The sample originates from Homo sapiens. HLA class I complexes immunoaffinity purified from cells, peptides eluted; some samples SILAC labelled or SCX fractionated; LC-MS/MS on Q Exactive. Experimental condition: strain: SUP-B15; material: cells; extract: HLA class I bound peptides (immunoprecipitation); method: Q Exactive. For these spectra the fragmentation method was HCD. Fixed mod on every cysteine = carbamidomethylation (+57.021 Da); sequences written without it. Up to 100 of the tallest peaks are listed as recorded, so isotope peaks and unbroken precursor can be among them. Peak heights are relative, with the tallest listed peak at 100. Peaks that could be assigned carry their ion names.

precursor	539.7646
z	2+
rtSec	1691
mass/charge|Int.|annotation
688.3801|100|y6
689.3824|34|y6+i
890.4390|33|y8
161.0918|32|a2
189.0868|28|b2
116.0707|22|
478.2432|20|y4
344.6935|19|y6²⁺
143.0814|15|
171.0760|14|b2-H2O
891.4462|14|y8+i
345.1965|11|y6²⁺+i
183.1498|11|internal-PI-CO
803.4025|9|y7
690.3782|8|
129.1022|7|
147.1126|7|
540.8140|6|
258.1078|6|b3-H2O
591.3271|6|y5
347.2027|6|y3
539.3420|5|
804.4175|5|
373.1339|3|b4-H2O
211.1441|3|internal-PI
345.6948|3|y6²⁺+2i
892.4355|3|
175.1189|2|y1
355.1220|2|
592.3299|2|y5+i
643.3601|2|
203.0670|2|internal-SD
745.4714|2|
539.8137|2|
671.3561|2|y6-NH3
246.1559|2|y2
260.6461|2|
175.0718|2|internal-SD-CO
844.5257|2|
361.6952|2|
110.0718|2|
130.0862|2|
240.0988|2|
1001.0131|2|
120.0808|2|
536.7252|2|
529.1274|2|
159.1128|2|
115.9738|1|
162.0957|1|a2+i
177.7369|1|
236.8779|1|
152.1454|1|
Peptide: STSDPIMTAR
Confidence in the match: very strong, 99%
Also possible: none found
Elemental formula: C43H75N13O17S
Protein: Nck-associated protein 5 (NCKAP5, O14513)
Protein's organism: Homo sapiens
Residues whose order the peaks leave open: S1-T2